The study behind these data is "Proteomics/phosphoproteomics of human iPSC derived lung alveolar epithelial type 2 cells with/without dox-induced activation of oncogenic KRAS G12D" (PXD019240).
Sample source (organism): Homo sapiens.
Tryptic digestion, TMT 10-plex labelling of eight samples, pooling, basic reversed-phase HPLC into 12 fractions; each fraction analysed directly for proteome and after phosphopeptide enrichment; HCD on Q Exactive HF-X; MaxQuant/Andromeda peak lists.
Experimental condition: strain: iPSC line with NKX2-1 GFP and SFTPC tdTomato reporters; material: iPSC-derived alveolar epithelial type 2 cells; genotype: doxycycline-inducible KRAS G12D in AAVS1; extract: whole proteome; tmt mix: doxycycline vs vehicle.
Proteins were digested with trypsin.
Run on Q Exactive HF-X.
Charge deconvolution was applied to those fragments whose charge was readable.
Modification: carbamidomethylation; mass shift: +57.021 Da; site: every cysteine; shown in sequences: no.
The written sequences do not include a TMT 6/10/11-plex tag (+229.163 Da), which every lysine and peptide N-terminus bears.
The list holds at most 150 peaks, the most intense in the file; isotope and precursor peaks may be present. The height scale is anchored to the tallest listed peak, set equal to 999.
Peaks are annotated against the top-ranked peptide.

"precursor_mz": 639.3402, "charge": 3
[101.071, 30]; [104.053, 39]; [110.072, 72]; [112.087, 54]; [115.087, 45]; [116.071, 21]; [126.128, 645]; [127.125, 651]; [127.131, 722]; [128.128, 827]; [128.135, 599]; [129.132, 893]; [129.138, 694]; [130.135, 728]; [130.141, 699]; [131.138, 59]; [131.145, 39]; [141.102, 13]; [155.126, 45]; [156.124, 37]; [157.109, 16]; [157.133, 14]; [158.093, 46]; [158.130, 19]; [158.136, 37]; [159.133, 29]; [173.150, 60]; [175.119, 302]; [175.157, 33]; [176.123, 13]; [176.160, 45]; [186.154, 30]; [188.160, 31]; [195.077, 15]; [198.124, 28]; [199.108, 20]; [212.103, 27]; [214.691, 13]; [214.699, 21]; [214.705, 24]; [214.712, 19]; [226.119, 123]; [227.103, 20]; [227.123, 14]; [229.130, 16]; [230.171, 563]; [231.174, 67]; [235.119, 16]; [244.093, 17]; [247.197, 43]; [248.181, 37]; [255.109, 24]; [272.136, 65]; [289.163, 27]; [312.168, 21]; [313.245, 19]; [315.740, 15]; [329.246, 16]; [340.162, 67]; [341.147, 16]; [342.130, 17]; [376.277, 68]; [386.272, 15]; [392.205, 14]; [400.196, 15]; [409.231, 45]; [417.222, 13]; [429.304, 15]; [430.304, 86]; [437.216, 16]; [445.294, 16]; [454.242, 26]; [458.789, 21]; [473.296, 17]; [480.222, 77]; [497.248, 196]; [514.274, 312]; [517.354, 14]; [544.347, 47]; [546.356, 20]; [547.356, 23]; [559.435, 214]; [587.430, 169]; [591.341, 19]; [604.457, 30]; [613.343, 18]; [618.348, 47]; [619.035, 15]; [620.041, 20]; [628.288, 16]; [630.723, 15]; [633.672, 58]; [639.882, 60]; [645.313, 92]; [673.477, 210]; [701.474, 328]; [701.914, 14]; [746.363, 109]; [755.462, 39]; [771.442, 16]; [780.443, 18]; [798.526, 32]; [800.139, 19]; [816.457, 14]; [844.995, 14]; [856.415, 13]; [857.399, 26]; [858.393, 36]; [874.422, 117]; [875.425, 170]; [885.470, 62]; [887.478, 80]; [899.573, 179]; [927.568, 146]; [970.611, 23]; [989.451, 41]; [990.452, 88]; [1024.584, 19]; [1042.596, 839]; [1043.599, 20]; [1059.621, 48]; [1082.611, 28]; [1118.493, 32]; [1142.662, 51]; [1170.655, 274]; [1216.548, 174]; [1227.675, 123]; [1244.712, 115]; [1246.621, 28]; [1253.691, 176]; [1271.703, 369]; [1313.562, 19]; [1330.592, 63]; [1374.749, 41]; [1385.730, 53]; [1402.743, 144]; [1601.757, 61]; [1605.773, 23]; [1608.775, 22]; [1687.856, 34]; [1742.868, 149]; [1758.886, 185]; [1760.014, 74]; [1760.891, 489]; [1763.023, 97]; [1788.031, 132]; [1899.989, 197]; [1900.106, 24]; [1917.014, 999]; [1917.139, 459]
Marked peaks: 175.119: y(1) | 289.163: y(2) | 417.222: y(3) | 514.274: y(4) | 645.313: y(5) | 746.363: y(6) | 874.422: y(7) | 989.451: y(8) | 1118.493: y(9) | 587.430: b(1) | 701.474: b(2) | 798.526: b(3) | 927.568: b(4) | 1042.596: b(5) | 1170.655: b(6) | 1271.703: b(7) | 1402.743: b(8) | 157.109: y(1)-H2O | 158.093: y(1)-NH3 | 272.136: y(2)-NH3 | 400.196: y(3)-NH3 | 497.248: y(4)-NH3 | 628.288: y(5)-NH3 | 856.415: y(7)-H2O | 857.399: y(7)-NH3 | 1024.584: b(5)-H2O | 1253.691: b(7)-H2O | 559.435: a(1) | 673.477: a(2) | 899.573: a(4) | 1142.662: a(6) | 1374.749: a(8) | 633.672: precursor-NH3^3 | 198.124: PQ-CO internal | 199.108: PE-CO internal | 212.103: NP internal | 226.119: PQ internal | 227.103: PE internal | 244.093: DQ internal | 340.162: PQN internal | 341.147: NPE internal | 342.130: PED internal | 101.071: imm Q | 104.053: imm M | 112.087: imm R-NH3 | 230.171: cleaved tag | 126.128: tag reporter | 127.125: tag reporter | 127.131: tag reporter | 128.128: tag reporter | 128.135: tag reporter | 129.132: tag reporter | 129.138: tag reporter | 130.135: tag reporter | 130.141: tag reporter | 131.138: tag reporter | 131.145: tag reporter | 176.123: y(1) M+1 | 227.123: PQ internal M+1 | 231.174: cleaved tag M+1 | 1043.599: b(5) M+1
Plausible peptides:
  KNPEDQTMPQNR (99%)
Chemical formula: C74[13C]8H136N22[15N]2O26S
Calculated monoisotopic mass: 1914.9987 Da
Error: +0.0 ppm
Explained intensity: 68%
Protein: Serine protease FAM111A (FAM111A, Q96PZ2)
Protein positions: 65-76
Order taken from the database: none